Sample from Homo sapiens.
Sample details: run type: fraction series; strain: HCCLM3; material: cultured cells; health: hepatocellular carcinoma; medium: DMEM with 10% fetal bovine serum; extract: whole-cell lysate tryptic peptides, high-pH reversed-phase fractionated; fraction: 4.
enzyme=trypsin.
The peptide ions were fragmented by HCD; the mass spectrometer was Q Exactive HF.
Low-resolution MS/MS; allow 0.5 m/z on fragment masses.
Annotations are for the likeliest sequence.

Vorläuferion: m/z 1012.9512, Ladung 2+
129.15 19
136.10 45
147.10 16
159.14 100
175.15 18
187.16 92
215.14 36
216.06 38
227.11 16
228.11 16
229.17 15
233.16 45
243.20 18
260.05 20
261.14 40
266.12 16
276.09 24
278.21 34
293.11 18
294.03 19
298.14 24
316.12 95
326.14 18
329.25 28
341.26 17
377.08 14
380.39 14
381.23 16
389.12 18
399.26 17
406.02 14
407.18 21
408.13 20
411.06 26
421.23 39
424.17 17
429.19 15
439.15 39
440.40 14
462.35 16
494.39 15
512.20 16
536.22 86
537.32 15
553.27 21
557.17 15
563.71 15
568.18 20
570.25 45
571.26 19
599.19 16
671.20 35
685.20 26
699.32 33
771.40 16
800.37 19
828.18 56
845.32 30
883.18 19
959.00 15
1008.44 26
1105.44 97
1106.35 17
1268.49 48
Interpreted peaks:
129.15	y1-H2O
136.10	immonium Y
147.10	y1
159.14	a2
187.16	b2
260.05	y2-H2O
261.14	y2-NH3
278.21	y2
298.14	b3-H2O
316.12	b3
389.12	y3-H2O
407.18	y3
429.19	b4
512.20	b5-H2O
553.27	y4-NH3 or y8²⁺
570.25	y4
571.26	y4 isotope
685.20	y5
845.32	y6
1008.44	y7
1105.44	y8
1106.35	y8 isotope
1268.49	y9
Hits:
1. SVELTNLYPYC(+57.02)DYEMK [high]
Modified residues: carbamidomethylation on C11
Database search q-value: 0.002
Organism: Homo sapiens
Observed mass: 2023.888 Da
Termini: one end was not made by the enzyme